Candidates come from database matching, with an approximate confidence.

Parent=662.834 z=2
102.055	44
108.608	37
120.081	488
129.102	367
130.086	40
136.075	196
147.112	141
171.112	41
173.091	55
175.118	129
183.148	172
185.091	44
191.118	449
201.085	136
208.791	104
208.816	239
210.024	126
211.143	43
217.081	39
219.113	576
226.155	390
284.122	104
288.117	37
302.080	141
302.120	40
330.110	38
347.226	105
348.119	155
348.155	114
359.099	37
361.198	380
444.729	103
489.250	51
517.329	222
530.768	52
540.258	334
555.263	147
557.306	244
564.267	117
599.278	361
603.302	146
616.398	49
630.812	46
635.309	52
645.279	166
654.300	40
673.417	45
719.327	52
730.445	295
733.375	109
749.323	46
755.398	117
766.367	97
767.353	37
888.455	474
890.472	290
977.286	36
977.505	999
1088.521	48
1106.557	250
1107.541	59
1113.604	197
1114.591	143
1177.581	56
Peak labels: y_1 +K (147.112), y_3 +TV (347.226), y_5 +GL (517.329), y_6 +V (616.398), y_7 +G (673.417), y_8 +G (730.445), y_9 +C[Carbamidomethyl] (890.472), y_10 +S (977.505), y_10^2+ (489.250), y_11 +E (1106.557), y_12 +A (1177.581), b_2 +FA (219.113), b_3 +E (348.155), y_1-18 (129.102), y_1-17 (130.086), y_11-18 (1088.521), a_2 (191.118), int GL (171.112), int AE-28 (173.091), int AE (201.085), int ES (217.081), int AES (288.117), immonium E (102.055), immonium F (120.081)
Assignment: FAESC[Carbamidomethyl]GGVGLTVK
Reliability: 99%
Mods: carbamidomethylation on C5
Elemental formula: C57H93N15O19S
Monoisotopic mass: 1323.6493 Da
Explained intensity: 47%
Backbone bonds with an ion: 10 of 12
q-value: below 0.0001
Taxon: Liquorilactobacillus hordei
Measured neutral mass: 1323.653 Da
Order taken from the database: G9-L10, T11-V12

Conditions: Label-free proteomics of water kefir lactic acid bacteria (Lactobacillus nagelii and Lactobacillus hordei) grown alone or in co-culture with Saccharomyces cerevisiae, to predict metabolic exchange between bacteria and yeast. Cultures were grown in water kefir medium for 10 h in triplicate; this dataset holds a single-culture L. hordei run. Experimental condition: organism: Liquorilactobacillus hordei; strain: TMW 1.1822; material: whole culture cells; treatment: none (single culture); time: 10 hour; medium: water kefir medium. Enzyme used for proteolysis: trypsin. Recorded with HCD fragmentation (instrument: Q Exactive HF).